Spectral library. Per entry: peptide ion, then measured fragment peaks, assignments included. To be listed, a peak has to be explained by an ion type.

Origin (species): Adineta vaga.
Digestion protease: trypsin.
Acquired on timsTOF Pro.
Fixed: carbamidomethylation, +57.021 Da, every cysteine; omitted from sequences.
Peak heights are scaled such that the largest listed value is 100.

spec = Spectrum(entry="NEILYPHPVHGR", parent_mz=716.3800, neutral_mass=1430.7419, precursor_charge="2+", mass_to_charge=[216.100,235.118,329.182,352.176,357.179,369.201,398.181,400.219,470.262,548.298,565.324,594.836,633.329,702.382,707.859,782.407,799.435,867.438,962.505,1075.576], y=[5,6,13,6,34,12,4,8,34,6,27,12,11,7,5,7,100,8,18,27], assignment=["a2","internal PH","a3","y3-17","b3","y3","internal YPH","y7^2+","b4","y5-17","y5","y10^2+","b5","y6","precursor-17^2+","y7-17","y7","b7","y8","y9"])
Est. probability: 0.99

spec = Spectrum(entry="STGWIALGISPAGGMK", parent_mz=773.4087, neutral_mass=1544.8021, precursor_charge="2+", mass_to_charge=[244.109,258.146,345.157,404.194,414.180,428.228,432.191,463.236,517.278,527.263,545.273,560.287,588.311,598.298,616.308,647.315,711.382,729.390,760.404,764.907,768.405,786.419,817.425,899.499,912.507,930.506,1001.544,1114.628], y=[3,4,4,22,7,9,32,6,11,8,34,40,11,13,34,45,7,9,21,3,7,8,100,9,4,45,65,36], assignment=["internal GW","internal GIS","internal TGW","a4","b4-18","internal GWIA","b4","y5","a5","b5-18","b5","y6","a6","b6-18","b6","y7","b7-18","b7","y8","precursor-17^2+","b8-18","b8","y9","b9","y10-18","y10","y11","y12"])
Est. probability: 0.99